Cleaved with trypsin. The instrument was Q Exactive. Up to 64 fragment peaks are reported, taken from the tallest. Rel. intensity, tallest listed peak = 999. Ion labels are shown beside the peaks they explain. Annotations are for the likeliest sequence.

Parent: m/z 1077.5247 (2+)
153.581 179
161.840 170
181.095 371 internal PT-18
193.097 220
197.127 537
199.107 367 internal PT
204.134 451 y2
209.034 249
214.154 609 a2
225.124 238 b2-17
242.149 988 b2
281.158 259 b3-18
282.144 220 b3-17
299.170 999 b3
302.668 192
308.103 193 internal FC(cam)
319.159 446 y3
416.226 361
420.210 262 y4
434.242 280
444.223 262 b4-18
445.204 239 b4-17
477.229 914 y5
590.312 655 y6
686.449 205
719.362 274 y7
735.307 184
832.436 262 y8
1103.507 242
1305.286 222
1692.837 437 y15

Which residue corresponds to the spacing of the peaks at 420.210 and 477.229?
With a residue mass of 57.021, glycine (G) matches the gap of 57.019.

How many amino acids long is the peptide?
It contains 19 residues.

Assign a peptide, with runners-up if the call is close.
QLGYPTLFC(cam)NQLEIGTDGK
Certainty: 99%
Close rivals: -

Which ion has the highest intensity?
Ion b3 is the peak at m/z 299.170: the first 3 residues (QLG), charge 1+.

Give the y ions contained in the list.
y2, y3, y4, y5, y6, y7, y8 and y15.

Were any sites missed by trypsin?
None present.

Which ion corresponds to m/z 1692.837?
The peak at m/z 1692.837 belongs to y15, i.e. the last 15 residues (PTLFCNQLEIGTDGK), charge 1+.